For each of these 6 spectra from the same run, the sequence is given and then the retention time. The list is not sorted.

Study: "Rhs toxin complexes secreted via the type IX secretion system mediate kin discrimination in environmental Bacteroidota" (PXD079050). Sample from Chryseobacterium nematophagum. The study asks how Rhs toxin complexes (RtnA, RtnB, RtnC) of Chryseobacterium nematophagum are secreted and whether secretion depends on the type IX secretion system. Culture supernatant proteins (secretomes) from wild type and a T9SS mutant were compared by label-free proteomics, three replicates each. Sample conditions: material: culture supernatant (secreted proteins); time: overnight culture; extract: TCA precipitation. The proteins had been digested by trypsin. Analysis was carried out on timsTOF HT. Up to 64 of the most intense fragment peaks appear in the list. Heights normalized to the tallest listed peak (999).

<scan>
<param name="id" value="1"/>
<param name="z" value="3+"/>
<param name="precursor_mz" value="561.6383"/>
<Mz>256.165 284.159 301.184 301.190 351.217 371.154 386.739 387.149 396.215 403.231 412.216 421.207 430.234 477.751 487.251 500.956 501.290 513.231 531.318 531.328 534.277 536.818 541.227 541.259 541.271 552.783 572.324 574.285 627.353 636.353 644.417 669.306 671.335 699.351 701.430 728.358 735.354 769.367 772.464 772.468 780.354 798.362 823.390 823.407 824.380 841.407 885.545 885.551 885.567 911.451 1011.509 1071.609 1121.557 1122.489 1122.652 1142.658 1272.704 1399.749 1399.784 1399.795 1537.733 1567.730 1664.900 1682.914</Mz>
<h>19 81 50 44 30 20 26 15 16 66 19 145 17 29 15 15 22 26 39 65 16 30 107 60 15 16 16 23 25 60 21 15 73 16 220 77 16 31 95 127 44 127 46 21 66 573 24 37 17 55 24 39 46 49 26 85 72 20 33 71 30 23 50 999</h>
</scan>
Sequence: [-17.0265]-QATKEAGEIAGLKVER
Assignment confidence: confident, 99%
Alternatives: none in contention
Fragment annotation:
  403.231 y(3)+
  531.328 y(4)+
  644.417 y(5)+
  701.430 y(6)+
  351.217 y(6)++
  772.468 y(7)+
  386.739 y(7)++
  885.551 y(8)+
  1071.609 y(10)+
  1142.658 y(11)+
  636.353 y(12)++
  1399.795 y(13)+
  412.216 b(4)+
  541.259 b(5)+
  798.362 b(8)+
  911.451 b(9)+
  627.353 y(12)-H2O++
  780.354 b(8)-H2O+
  1682.914 prec+
  301.190 int(ATK)
  387.149 int(EAGE)
  430.234 int(ATKE)
Retention time: 32.1 min

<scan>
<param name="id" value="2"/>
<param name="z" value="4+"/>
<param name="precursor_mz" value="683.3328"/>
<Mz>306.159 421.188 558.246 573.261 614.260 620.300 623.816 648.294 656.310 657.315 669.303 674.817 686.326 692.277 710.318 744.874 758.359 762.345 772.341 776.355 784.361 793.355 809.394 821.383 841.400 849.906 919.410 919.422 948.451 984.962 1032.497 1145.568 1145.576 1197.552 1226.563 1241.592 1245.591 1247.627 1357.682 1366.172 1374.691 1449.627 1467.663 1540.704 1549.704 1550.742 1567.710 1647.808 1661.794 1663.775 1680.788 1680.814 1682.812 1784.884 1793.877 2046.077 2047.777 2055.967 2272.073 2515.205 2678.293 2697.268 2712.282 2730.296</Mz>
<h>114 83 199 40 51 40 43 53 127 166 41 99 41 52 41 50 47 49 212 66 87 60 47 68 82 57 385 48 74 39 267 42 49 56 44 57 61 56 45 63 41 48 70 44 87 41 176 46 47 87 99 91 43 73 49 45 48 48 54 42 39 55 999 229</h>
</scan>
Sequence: QSIEHDKQFENQTLIFDVHDMR
Assignment confidence: confident, 99%
Alternatives: none in contention
Fragment annotation:
  306.159 y(2)+
  421.188 y(3)+
  558.246 y(4)+
  657.315 y(5)+
  772.341 y(6)+
  919.410 y(7)+
  1032.497 y(8)+
  1145.576 y(9)+
  623.816 y(10)++
  1374.691 y(11)+
  744.874 y(12)++
  809.394 y(13)++
  758.359 y(18)+++
  2515.205 y(20)+
  710.318 b(6)+
  793.355 b(13)++
  849.906 b(14)++
  1357.682 y(11)-NH3+
  821.383 b(7)-NH3+
  948.451 b(8)-H2O+
  1467.663 b(12)-NH3+
  1567.710 b(13)-H2O+
  784.361 b(13)-H2O++
  1680.788 b(14)-H2O+
  841.400 b(14)-NH3++
  1793.877 b(15)-H2O+
  2055.967 b(17)-H2O+
  2730.296 prec+
Retention time: 38.6 min

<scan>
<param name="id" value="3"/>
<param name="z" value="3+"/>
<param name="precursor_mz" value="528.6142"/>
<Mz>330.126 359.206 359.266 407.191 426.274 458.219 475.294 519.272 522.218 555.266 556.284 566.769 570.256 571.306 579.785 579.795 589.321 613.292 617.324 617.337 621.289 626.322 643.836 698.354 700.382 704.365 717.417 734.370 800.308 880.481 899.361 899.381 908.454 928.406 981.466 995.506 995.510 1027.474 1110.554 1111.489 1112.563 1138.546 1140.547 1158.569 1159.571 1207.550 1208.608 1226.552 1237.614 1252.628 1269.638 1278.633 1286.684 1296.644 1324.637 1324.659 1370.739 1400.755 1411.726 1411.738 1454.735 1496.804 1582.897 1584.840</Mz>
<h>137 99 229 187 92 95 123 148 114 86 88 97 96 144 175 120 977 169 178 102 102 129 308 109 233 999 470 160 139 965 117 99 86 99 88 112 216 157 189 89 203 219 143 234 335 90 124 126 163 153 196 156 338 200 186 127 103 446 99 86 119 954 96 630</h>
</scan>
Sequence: SPLKYDYKDDVLK
Assignment confidence: confident, 99%
Alternatives: none in contention
Fragment annotation:
  359.266 y(3)+
  589.321 y(5)+
  717.417 y(6)+
  359.206 y(6)++
  880.481 y(7)+
  995.506 y(8)+
  1158.569 y(9)+
  579.785 y(9)++
  643.836 y(10)++
  700.382 y(11)++
  1496.804 y(12)+
  426.274 b(4)+
  704.365 b(6)+
  995.510 b(8)+
  1110.554 b(9)+
  613.292 b(10)++
  1324.637 b(11)+
  571.306 y(5)-H2O+
  1140.547 y(9)-H2O+
  1269.638 y(10)-NH3+
  1296.644 a(11)+
  407.191 int(KYD)
  522.218 int(DYKD)
  570.256 int(KYDY)
  1159.571 y(9)+ 13C
Retention time: 29.5 min

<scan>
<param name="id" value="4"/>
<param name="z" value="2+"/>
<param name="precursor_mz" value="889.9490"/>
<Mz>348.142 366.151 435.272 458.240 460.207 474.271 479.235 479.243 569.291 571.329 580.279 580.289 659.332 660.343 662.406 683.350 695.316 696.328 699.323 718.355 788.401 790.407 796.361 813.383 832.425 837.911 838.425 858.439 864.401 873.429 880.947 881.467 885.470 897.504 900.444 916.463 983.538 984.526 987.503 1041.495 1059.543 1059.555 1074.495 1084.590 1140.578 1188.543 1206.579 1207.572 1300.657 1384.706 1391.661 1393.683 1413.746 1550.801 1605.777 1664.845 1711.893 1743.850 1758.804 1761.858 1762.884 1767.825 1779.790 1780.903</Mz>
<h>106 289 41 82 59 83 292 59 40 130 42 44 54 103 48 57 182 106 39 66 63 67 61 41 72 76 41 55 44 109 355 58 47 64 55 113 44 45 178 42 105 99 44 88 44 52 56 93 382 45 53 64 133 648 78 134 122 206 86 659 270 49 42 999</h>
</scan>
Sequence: NNHITDTSFSNLLFR
Assignment confidence: confident, 99%
Alternatives: none in contention
Fragment annotation:
  435.272 y(3)+
  662.406 y(5)+
  983.538 y(8)+
  1084.590 y(9)+
  1300.657 y(11)+
  1413.746 y(12)+
  1550.801 y(13)+
  1664.845 y(14)+
  366.151 b(3)+
  479.235 b(4)+
  580.279 b(5)+
  695.316 b(6)+
  796.361 b(7)+
  348.142 b(3)-H2O+
  880.947 prec-H2O++
Probable co-eluting peptide: IGTLWM[+15.9949]AAQQWQQAK [z=2] - y(4)+ 474.271, b(5)+ 571.329, y(7)+ 916.463, y(8)+ 987.503, y(11)+ 1391.661
Retention time: 46.5 min

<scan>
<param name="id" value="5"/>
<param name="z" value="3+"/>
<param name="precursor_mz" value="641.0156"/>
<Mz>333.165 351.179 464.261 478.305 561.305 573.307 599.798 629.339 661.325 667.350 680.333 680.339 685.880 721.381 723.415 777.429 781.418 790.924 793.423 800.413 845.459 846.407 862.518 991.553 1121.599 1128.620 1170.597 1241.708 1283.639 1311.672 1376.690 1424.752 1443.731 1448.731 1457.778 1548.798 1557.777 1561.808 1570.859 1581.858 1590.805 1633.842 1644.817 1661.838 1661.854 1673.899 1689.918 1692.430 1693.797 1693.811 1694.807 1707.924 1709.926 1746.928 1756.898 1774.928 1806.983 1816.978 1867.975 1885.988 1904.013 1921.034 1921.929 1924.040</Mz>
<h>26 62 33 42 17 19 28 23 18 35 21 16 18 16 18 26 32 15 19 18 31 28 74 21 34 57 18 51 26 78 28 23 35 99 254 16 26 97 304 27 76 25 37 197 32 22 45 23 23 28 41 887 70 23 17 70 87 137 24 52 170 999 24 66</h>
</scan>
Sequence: NVHLSEIHELRDFAIK
Assignment confidence: confident, 99%
Alternatives: none in contention
Fragment annotation:
  478.305 y(4)+
  862.518 y(7)+
  991.553 y(8)+
  1128.620 y(9)+
  1241.708 y(10)+
  685.880 y(11)++
  1457.778 y(12)+
  1570.859 y(13)+
  1707.924 y(14)+
  1806.983 y(15)+
  351.179 b(3)+
  464.261 b(4)+
  680.333 b(6)+
  793.423 b(7)+
  1443.731 b(12)+
  1590.805 b(13)+
  1661.838 b(14)+
  1774.928 b(15)+
  777.429 y(13)-NH3++
  1689.918 y(14)-H2O+
  845.459 y(14)-H2O++
  333.165 b(3)-H2O+
  1311.672 b(11)-NH3+
  1644.817 b(14)-NH3+
  1756.898 b(15)-H2O+
  1633.842 a(14)+
  1746.928 a(15)+
  1921.034 prec+
Retention time: 37.1 min

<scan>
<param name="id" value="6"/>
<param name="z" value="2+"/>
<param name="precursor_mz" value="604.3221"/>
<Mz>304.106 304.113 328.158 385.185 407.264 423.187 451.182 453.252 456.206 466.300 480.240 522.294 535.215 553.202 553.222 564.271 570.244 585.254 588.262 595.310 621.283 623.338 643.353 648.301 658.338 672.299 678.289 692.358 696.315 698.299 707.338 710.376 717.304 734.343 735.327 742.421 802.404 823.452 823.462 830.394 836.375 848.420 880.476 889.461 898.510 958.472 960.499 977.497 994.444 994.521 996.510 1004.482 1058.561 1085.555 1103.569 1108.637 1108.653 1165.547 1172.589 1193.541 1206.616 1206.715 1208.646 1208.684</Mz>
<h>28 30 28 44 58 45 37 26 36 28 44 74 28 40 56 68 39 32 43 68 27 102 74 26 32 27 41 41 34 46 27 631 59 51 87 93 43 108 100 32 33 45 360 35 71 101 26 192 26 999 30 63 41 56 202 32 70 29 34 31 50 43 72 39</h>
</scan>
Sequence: NVNGISTDFIK
Assignment confidence: confident, 99%
Alternatives: none in contention
Fragment annotation:
  407.264 y(3)+
  522.294 y(4)+
  623.338 y(5)+
  710.376 y(6)+
  823.452 y(7)+
  880.476 y(8)+
  994.521 y(9)+
  328.158 b(3)+
  385.185 b(4)+
  692.358 y(6)-H2O+
  977.497 y(9)-NH3+
  595.310 prec-H2O++
  304.113 int(STD)
  451.182 int(STDF)
Retention time: 37.7 min